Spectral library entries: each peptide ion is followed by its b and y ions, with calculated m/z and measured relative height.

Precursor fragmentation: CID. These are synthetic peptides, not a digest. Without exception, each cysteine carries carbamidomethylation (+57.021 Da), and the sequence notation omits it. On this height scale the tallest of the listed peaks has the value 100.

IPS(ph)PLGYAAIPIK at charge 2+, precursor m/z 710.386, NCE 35
211.144  4 "b2"
260.197  3 "y2"
357.250  63 "y3"
378.142  12 "b3"
388.239  6 "y7++"
416.750  3 "y8++"
470.334  7 "y4"
473.292  1 "y9++"
475.195  3 "b4"
521.818  6 "y10++"
541.371  15 "y5"
588.279  18 "b5"
605.318  19 "y11++"
612.408  34 "y6"
645.301  7 "b6"
653.844  100 "y12++"
775.471  10 "y7"
808.364  5 "b7"
832.493  30 "y8"
879.401  4 "b8"
945.577  3 "y9"
950.438  11 "b9"
1042.630  31 "y10"
1063.522  32 "b10"
1209.628  3 "y11"
1273.659  3 "b12"

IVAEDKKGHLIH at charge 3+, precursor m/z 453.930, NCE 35
156.077  3 "y1"
213.160  5 "b2"
416.761  10 "y7++"
474.275  4 "y8++"
528.266  2 "b5"
538.796  3 "y9++"
574.315  100 "y10++"
576.325  3 "y5"
602.856  7 "b11++"
623.849  10 "y11++"

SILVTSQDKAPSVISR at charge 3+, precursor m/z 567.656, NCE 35
201.123  9 "b2"
314.207  7 "b3"
329.698  34 "y6++"
375.235  5 "y3"
413.276  6 "b4"
474.303  4 "y4"
486.777  5 "y9++"
514.324  4 "b5"
522.290  18 "b10++"
550.807  3 "y10++"
561.336  7 "y5"
594.323  4 "y11++"
614.333  1 "b12++"
644.846  24 "y12++"
658.388  23 "y6"
663.867  4 "b13++"
694.381  25 "y13++"
729.414  3 "b7"
750.923  100 "y14++"
972.536  2 "b9"
1043.573  13 "b10"

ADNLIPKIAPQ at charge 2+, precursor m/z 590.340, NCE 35
244.129  13 "y2"
301.114  2 "b3"
315.166  2 "y3"
414.198  14 "b4"
468.779  14 "b9++"
517.306  6 "b10++"
527.282  58 "b5"
556.345  1 "y5"
653.398  100 "y6"
766.482  13 "y7"
865.514  3 "b8"
936.551  21 "b9"
1033.604  4 "b10"

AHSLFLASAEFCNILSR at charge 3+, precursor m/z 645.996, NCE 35
244.663  1 "y4++"
262.151  33 "y2"
370.708  2 "b7++"
375.235  23 "y3"
381.700  4 "y6++"
414.224  3 "b8++"
449.743  4 "b9++"
455.234  19 "y7++"
488.319  6 "y4"
514.264  22 "b10++"
519.755  3 "y8++"
555.274  5 "y9++"
556.288  4 "b5"
587.798  11 "b11++"
598.790  7 "y10++"
602.362  22 "y5"
634.309  17 "y11++"
667.814  7 "b12++"
669.372  6 "b6"
724.835  6 "b13++"
740.409  11 "b7"
762.393  31 "y6"
764.385  7 "y13++"
781.377  46 "b14++"
820.927  3 "y14++"
827.441  7 "b8"
837.919  100 "b15++"
864.443  1 "y15++"
881.435  24 "b16++"
898.478  5 "b9"
909.461  26 "y7"
1027.521  12 "b10"
1038.504  11 "y8"
1109.541  1 "y9"
1174.589  2 "b11"

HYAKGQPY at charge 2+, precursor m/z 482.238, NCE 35
182.081  3 "y1"
279.134  60 "y2"
301.130  43 "b2"
372.167  3 "b3"
391.701  17 "b7++"
413.708  3 "y7++"
464.214  100 "y4"
500.262  24 "b4"
557.283  3 "b5"
592.309  11 "y5"
663.346  44 "y6"
685.342  52 "b6"
826.409  28 "y7"

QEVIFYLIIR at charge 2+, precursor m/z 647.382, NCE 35
258.108  6 "b2"
288.203  16 "y2"
339.221  4 "y5++"
357.177  12 "b3"
401.287  32 "y3"
469.297  4 "y7++"
470.261  6 "b4"
514.371  38 "y4"
518.831  3 "y8++"
617.329  5 "b5"
677.434  59 "y5"
780.393  3 "b6"
824.503  100 "y6"
893.477  4 "b7"
937.587  36 "y7"
1006.561  5 "b8"
1036.655  22 "y8"
1119.645  3 "b9"

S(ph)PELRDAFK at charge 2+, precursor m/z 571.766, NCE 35
294.181  1 "y2"
365.218  9 "y3"
375.219  3 "y6++"
394.101  1 "b3"
439.740  38 "y7++"
480.245  2 "y4"
488.267  100 "y8++"
636.346  2 "y5"
663.286  1 "b5"
749.430  6 "y6"
778.313  3 "b6"
849.350  1 "b7"
996.419  3 "b8"

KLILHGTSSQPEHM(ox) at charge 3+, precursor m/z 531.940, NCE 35
166.053  6 "y1"
216.581  2 "y3++"
242.186  2 "b2"
265.107  8 "y4++"
303.112  40 "y2"
329.137  1 "y5++"
331.721  4 "b6++"
355.270  4 "b3"
382.245  13 "b7++"
416.169  5 "y7++"
425.761  9 "b8++"
432.155  2 "y3"
466.693  5 "y8++"
468.354  13 "b4"
469.277  13 "b9++"
495.203  5 "y9++"
563.733  17 "y10++"
581.833  1 "b11++"
605.413  13 "b5"
620.275  12 "y11++"
646.354  9 "b12++"
657.266  5 "y5"
662.435  2 "b6"
676.817  36 "y12++"
714.883  43 "b13++"
733.359  100 "y13++"
744.298  10 "y6"
763.482  3 "b7"
831.330  14 "y7"
850.515  3 "b8"
932.378  3 "y8"
937.547  5 "b9"
989.399  9 "y9"
1065.605  4 "b10"

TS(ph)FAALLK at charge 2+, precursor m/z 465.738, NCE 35
147.113  13 "y1"
260.197  22 "y2"
269.053  38 "b2"
331.715  6 "y6++"
373.281  28 "y3"
416.122  9 "b3"
444.318  30 "y4"
487.159  8 "b4"
515.355  51 "y5"
558.196  5 "b5"
662.424  100 "y6"
671.280  2 "b6"
784.364  4 "b7"
829.422  11 "y7"

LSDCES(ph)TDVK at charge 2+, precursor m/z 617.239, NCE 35
201.123  29 "b2"
246.181  56 "y2"
315.131  1 "y5++"
316.150  15 "b3"
361.208  28 "y3"
459.667  26 "y7++"
462.256  36 "y4"
476.181  38 "b4"
517.181  93 "y8++"
560.697  70 "y9++"
605.224  100 "b5"
629.254  25 "y5"
758.297  21 "y6"
772.222  10 "b6"
873.270  4 "b7"
918.327  16 "y7"
988.297  51 "b8"
1033.354  75 "y8"
1087.365  12 "b9"
1120.386  34 "y9"

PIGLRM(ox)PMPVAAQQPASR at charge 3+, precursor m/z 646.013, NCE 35
211.144  4 "b2"
262.151  2 "y2"
268.166  4 "b3"
379.201  3 "y7++"
381.250  2 "b4"
391.223  2 "b7++"
414.720  2 "y8++"
430.241  22 "y4"
456.743  12 "b8++"
464.254  1 "y9++"
505.270  4 "b9++"
512.780  24 "y10++"
537.351  5 "b5"
554.804  34 "b10++"
558.299  10 "y5"
578.301  2 "y11++"
590.323  31 "b11++"
625.841  21 "b12++"
626.827  5 "y12++"
686.358  13 "y6"
689.870  10 "b13++"
700.345  1 "y13++"
753.900  16 "b14++"
757.395  20 "y7"
778.395  8 "y14++"
781.439  1 "b7"
802.426  2 "b15++"
828.432  46 "y8"
834.937  3 "y15++"
837.945  3 "b16++"
863.448  100 "y16++"
881.461  2 "b17++"
912.479  19 "b8"
919.990  14 "y17++"
927.501  3 "y9"
1024.553  16 "y10"
1108.601  2 "b10"
1179.638  1 "b11"

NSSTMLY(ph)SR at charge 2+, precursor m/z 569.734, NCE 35
175.119  4 "y1"
202.082  31 "b2"
262.151  19 "y2"
289.114  6 "b3"
375.156  4 "y5++"
390.162  15 "b4"
425.680  16 "y6++"
469.196  10 "y7++"
505.181  92 "y3"
512.712  29 "y8++"
521.202  21 "b5"
618.265  100 "y4"
634.286  21 "b6"
749.305  91 "y5"
850.353  68 "y6"
877.316  14 "b7"
937.385  66 "y7"
964.348  6 "b8"
1024.417  2 "y8"